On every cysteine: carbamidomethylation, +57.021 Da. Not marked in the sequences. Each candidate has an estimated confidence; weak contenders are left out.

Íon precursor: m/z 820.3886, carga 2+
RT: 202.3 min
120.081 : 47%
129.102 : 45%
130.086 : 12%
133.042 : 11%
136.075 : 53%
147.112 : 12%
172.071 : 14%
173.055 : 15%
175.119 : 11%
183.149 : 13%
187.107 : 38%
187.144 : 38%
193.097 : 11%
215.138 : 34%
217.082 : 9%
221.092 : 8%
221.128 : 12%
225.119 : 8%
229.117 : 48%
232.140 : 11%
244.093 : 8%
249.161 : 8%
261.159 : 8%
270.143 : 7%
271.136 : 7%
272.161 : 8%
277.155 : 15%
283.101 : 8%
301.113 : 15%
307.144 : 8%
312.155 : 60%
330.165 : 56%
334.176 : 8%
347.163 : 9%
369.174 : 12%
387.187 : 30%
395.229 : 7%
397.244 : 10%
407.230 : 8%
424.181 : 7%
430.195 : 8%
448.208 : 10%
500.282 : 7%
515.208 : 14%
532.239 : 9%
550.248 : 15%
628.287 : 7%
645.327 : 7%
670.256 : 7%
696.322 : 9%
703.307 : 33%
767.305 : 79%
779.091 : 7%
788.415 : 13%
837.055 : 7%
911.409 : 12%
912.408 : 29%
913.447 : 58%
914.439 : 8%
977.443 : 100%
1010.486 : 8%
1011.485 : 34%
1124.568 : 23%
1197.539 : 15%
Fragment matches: 147.112: y1 +K | 307.144: y2 +C | 670.256: y5 +SM[Oxidation]E | 767.305: y6 +P | 977.443: y8 +PL | 1197.539: y10 +GY | 229.117: b2 +ID | 330.165: b3 +T | 129.102: y1-H2O | 130.086: y1-NH3 | 703.307: y6-CH4SO | 913.447: y8-CH4SO | 312.155: b3-H2O | 645.327: b6-H2O | 272.161: internal TIG | 334.176: internal IGY | 387.187: internal DTIG | 395.229: internal PLPS | 133.042: imm. C(cam) | 136.075: imm. Y
Putative peptide: IDTIGYPLPSM[Oxidation]ECK [99%]
Theoretical neutral mass: 1638.7633 Da; Precursor mass error: -0.4 ppm; Matched intensity: 52%; Cleavages seen: 8 of 13; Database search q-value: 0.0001; Protein: 4-coumarate--CoA ligase (TRIADDRAFT_37979, B3S1W0); Position in protein: 295-308; Order not shown by the fragments: I1-D2, G5-Y6, P7-L8, S10-E12

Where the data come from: organism=Trichoplax sp. H2. Recorded for this sample: material: whole animals. enzyme=trypsin. Instrument: Q Exactive; fragmentation: HCD.